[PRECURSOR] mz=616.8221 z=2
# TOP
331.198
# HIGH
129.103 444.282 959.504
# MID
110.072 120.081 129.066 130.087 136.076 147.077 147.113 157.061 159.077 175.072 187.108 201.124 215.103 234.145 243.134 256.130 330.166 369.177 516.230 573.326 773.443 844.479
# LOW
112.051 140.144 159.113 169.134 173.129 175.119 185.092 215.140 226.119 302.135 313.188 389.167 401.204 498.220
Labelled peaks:
| m/z | ion |
|---|---|
| 147.113 | y1 |
| 234.145 | y2 |
| 331.198 | y3 |
| 444.282 | y4 |
| 573.326 | y5 |
| 773.443 | y7 |
| 844.479 | y8 |
| 959.504 | y9 |
| 175.072 | b2 |
| 389.167 | b4 |
| 129.103 | y1-H2O |
| 130.087 | y1-NH3 |
| 313.188 | y3-H2O |
| 157.061 | b2-H2O |
| 256.130 | b3-H2O |
| 147.077 | a2 |
| 159.077 | AS internal |
| 159.113 | SV-CO internal |
| 173.129 | SL-CO internal |
| 185.092 | PS internal |
| 187.108 | SV internal |
| 201.124 | SL internal |
| 215.103 | VD internal |
| 215.140 | LE-CO internal |
| 243.134 | LE internal |
| 302.135 | SVD internal |
| 330.166 | SLE internal |
| 401.204 | ASLE internal |
Proposed sequence: SSVDASLELPSK [99%]
Elemental formula: C52H89N13O21 | Theoretical neutral mass: 1231.6296 Da | Matched intensity: 83% | Cleavages seen: 9 of 11 | Organism: Exaiptasia diaphana

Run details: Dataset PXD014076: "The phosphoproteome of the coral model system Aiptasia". Sample species: Exaiptasia diaphana. Sample conditions: material: whole anemones; extract: TiO2 phosphopeptide enrichment after high pH fractionation. The enzyme used for digestion was trypsin. Where isotope peaks gave a fragment's charge, it was converted to its singly charged m/z.